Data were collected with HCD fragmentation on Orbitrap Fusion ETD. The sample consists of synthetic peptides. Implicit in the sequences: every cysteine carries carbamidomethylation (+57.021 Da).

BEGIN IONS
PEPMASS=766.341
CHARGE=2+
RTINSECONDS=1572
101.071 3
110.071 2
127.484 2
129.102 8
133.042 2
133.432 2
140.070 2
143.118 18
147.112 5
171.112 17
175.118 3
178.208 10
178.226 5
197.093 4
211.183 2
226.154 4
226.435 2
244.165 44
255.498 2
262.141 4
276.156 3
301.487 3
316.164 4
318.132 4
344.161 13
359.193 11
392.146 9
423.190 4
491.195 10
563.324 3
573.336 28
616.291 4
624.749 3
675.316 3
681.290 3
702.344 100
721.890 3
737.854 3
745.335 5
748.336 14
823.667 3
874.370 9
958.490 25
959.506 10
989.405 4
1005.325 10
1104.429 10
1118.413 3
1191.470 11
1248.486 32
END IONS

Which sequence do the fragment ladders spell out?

The neutral mass is 1530.667 Da for the 2+ precursor at m/z 766.341.

In the y series, reading runs from the C-terminus and begins at water plus a proton (19.018):
y1 147.112: +128.094 = K
y2 244.165: +97.053 = P
y3 359.193: +115.028 = D
y5 616.291: +257.098 = a gap that could be A + W, or C(+57.02) + P, or E + Q
y6 745.335: +129.044 = E
y7 874.370: +129.035 = E
y8 989.405: +115.035 = D
y9 1104.429: +115.024 = D
y10 1191.470: +87.041 = S
y11 1248.486: +57.016 = G
From the end of the y ladder to the whole peptide (MH+): 283.19 = an unresolved gap

These steps get as far as <283.19>GSDDEE<257.098>DPK, leaving the gaps open.

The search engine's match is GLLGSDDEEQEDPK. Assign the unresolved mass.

283.19 = GLL (calculated 283.190)
257.098 = QE (calculated 257.101)
Its calculated mass is 1530.669 Da, and the precursor gives 1530.667.

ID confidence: 0.99
Fragment assignments:
  244.17 y2+
  1248.49 y11+
  143.12 a2+
  171.11 b2+
  1191.47 y10+
  359.19 y3+
  1104.43 y9+
  874.37 y7+
  129.10 y1-H2O+
  147.11 y1+
  745.34 y6+
  616.29 y5+
  989.41 y8+
  226.15 y2-H2O+
  681.29 y12++
  101.07 Imm-Q
  624.75 y11++